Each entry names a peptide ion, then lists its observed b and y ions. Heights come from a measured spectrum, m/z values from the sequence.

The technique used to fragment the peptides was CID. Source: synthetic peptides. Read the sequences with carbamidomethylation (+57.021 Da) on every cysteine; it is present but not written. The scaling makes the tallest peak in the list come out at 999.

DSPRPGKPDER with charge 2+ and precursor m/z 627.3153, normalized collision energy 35
304.162 [739] (y2)
305.651 [70] (b6 2+)
456.220 [50] (b4)
477.759 [20] (y8 2+)
516.241 [20] (y4)
526.286 [20] (y9 2+)
569.802 [999] (y10 2+)
610.294 [40] (b6)
644.336 [30] (y5)
798.410 [50] (y7)
835.442 [210] (b8)
950.469 [749] (b9)
1079.512 [60] (b10)

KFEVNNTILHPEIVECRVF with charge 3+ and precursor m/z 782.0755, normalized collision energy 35
276.171 [20] (b2)
405.213 [20] (b3)
417.211 [10] (b7 2+)
421.256 [20] (y3)
504.282 [30] (b4)
574.792 [260] (y9 2+)
581.286 [240] (y4)
598.825 [230] (b10 2+)
618.325 [10] (b5)
643.322 [80] (y10 2+)
647.351 [20] (b11 2+)
699.864 [40] (y11 2+)
710.329 [130] (y5)
711.872 [130] (b12 2+)
732.367 [10] (b6)
756.406 [60] (y12 2+)
768.414 [70] (b13 2+)
806.929 [60] (y13 2+)
809.397 [220] (y6)
817.949 [60] (b14 2+)
833.415 [30] (b7)
863.951 [90] (y14 2+)
882.470 [160] (b15 2+)
920.972 [340] (y15 2+)
922.482 [280] (y7)
946.499 [90] (b8)
962.485 [40] (b16 2+)
970.507 [320] (y16 2+)
1035.028 [599] (y17 2+)
1040.536 [20] (b17 2+)
1051.524 [90] (y8)
1059.583 [360] (b9)
1090.070 [20] (b18 2+)
1108.562 [999] (y18 2+)
1148.577 [939] (y9)
1196.642 [300] (b10)
1285.636 [110] (y10)
1398.720 [50] (y11)

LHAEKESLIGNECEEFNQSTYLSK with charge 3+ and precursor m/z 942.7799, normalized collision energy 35
322.187 [40] (b3)
347.229 [110] (y3)
354.687 [10] (b6 2+)
413.719 [10] (y7 2+)
451.230 [50] (b4)
470.740 [20] (y8 2+)
510.292 [140] (y4)
511.287 [130] (b9 2+)
539.798 [20] (b10 2+)
544.275 [20] (y9 2+)
579.325 [70] (b5)
596.820 [70] (b11 2+)
611.340 [110] (y5)
661.341 [110] (b12 2+)
673.317 [30] (y11 2+)
698.372 [280] (y6)
708.367 [60] (b6)
741.356 [130] (b13 2+)
753.332 [80] (y12 2+)
795.400 [80] (b7)
805.878 [220] (b14 2+)
817.854 [60] (y13 2+)
826.430 [170] (y7)
870.399 [490] (b15 2+)
874.875 [30] (y14 2+)
903.386 [350] (y15 2+)
908.484 [200] (b8)
959.928 [30] (y16 2+)
1000.955 [250] (b17 2+)
1016.470 [60] (y17 2+)
1021.568 [420] (b9)
1059.986 [60] (y18 2+)
1078.589 [80] (b10)
1087.542 [380] (y9)
1108.500 [150] (b19 2+)
1124.507 [40] (y19 2+)
1159.024 [190] (b20 2+)
1188.555 [130] (y20 2+)
1192.632 [60] (b11)
1216.584 [280] (y10)
1253.076 [90] (y21 2+)
1288.595 [999] (y22 2+)
1297.097 [549] (b22 2+)
1321.675 [90] (b12)
1345.627 [170] (y11)
1357.124 [10] (y23 2+)
1481.705 [30] (b13)
1505.658 [120] (y12)
1610.748 [20] (b14)
1634.700 [10] (y13)
1805.765 [50] (y15)

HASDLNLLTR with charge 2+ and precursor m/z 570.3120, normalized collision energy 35
175.119 [17] (y1)
209.103 [416] (b2)
276.167 [17] (y2)
296.135 [33] (b3)
389.251 [50] (y3)
411.162 [117] (b4)
483.256 [17] (b9 2+)
502.335 [33] (y4)
524.246 [50] (b5)
616.378 [83] (y5)
638.289 [17] (b6)
729.462 [233] (y6)
751.373 [33] (b7)
844.489 [150] (y7)
864.457 [33] (b8)
931.521 [999] (y8)
965.505 [33] (b9)
1002.558 [350] (y9)

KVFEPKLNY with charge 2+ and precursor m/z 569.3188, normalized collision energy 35
182.081 [40] (y1)
228.171 [170] (b2)
296.124 [130] (y2)
375.239 [80] (b3)
409.208 [40] (y3)
455.737 [60] (y7 2+)
478.782 [180] (b8 2+)
504.282 [440] (b4)
505.271 [90] (y8 2+)
537.303 [30] (y4)
601.334 [40] (b5)
634.356 [989] (y5)
729.429 [210] (b6)
763.398 [140] (y6)
842.513 [190] (b7)
910.467 [999] (y7)
956.556 [30] (b8)
1009.535 [579] (y8)

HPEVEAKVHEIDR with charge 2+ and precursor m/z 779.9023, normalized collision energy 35
235.119 [115] (b2)
598.325 [77] (y10 2+)
663.310 [192] (b6)
669.331 [115] (y5)
711.373 [999] (y12 2+)
768.400 [115] (y6)
896.495 [38] (y7)
967.532 [115] (y8)
1096.575 [77] (y9)
1195.643 [230] (y10)
1324.686 [307] (y11)
1384.686 [154] (b12)

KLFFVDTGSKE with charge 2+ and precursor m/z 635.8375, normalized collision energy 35
242.186 [90] (b2)
261.132 [20] (y5 2+)
276.155 [70] (y2)
363.187 [50] (y3)
389.255 [130] (b3)
420.209 [60] (y4)
441.714 [10] (y8 2+)
515.248 [10] (y9 2+)
521.257 [999] (y5)
536.323 [170] (b4)
562.311 [140] (b10 2+)
571.790 [160] (y10 2+)
735.352 [310] (y7)
750.419 [899] (b6)
851.466 [80] (b7)
882.420 [500] (y8)
908.488 [110] (b8)
995.520 [480] (b9)
1029.489 [989] (y9)
1123.615 [140] (b10)
1142.573 [589] (y10)

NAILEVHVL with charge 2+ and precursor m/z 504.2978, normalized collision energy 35
186.087 [110] (b2)
231.170 [20] (y2)
299.171 [669] (b3)
368.229 [140] (y3)
412.255 [180] (b4)
438.751 [110] (b8 2+)
447.276 [40] (y8 2+)
467.298 [100] (y4)
541.298 [60] (b5)
596.340 [230] (y5)
640.366 [90] (b6)
709.424 [999] (y6)
777.425 [40] (b7)
822.508 [370] (y7)
876.494 [40] (b8)

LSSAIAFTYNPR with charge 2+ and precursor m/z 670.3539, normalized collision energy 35
272.172 [210] (y2)
359.193 [90] (b4)
386.215 [270] (y3)
472.277 [220] (b5)
526.780 [20] (y9 2+)
543.314 [200] (b6)
549.278 [370] (y4)
570.296 [40] (y10 2+)
613.812 [20] (y11 2+)
650.326 [440] (y5)
690.382 [110] (b7)
791.430 [110] (b8)
797.394 [819] (y6)
868.431 [999] (y7)
954.493 [120] (b9)
981.515 [180] (y8)
1052.552 [40] (y9)
1068.536 [190] (b10)
1139.584 [40] (y10)

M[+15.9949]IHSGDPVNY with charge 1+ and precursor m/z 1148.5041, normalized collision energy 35
398.186 [70] (b3)
485.218 [60] (b4)
492.245 [80] (y4)
542.239 [20] (b5)
607.272 [10] (y5)
657.266 [999] (b6)
664.294 [10] (y6)
751.326 [100] (y7)
754.319 [20] (b7)
853.387 [300] (b8)
888.385 [529] (y8)
967.430 [450] (b9)
1001.469 [20] (y9)